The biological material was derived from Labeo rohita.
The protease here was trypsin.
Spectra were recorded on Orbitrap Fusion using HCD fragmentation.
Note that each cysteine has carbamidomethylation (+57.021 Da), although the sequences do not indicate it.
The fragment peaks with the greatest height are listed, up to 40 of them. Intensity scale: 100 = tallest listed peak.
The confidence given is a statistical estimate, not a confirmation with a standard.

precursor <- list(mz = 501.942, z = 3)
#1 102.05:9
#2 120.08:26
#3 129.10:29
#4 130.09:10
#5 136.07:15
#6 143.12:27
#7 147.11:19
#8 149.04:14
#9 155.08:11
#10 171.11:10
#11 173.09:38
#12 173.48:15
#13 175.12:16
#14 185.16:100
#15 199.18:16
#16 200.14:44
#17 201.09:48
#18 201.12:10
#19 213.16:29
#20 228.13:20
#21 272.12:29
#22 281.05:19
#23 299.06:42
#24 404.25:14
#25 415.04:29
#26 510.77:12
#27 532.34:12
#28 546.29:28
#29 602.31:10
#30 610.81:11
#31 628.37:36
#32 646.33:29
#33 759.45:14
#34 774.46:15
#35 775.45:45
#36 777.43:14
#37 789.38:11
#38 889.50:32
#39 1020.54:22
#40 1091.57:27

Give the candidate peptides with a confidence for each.
LVAEAMDELKGSIK
Reliability: almost certain

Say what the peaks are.
102.05 E immonium
129.10 y1-H2O+
130.09 y1-NH3+
147.11 y1+
185.16 a2+
213.16 b2+
272.12 internal AEA
404.25 y4+
510.77 y9++
532.34 y5+
546.29 y10++
610.81 y11++
646.33 y12++
774.46 y7+
889.50 y8+
1020.54 y9+
1091.57 y10+

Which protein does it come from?
Malate dehydrogenase (H4Q32_022221, A0ABQ8MA10), residues 314 to 327 (other genes whose proteins hold it: 1).

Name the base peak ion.
What appears at m/z 185.16 is a2+, namely the first 2 residues (LV), charge 1+, minus CO.

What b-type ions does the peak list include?
b2.

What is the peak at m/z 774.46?
m/z 774.46: y7+, the last 7 residues (ELKGSIK), charge 1+.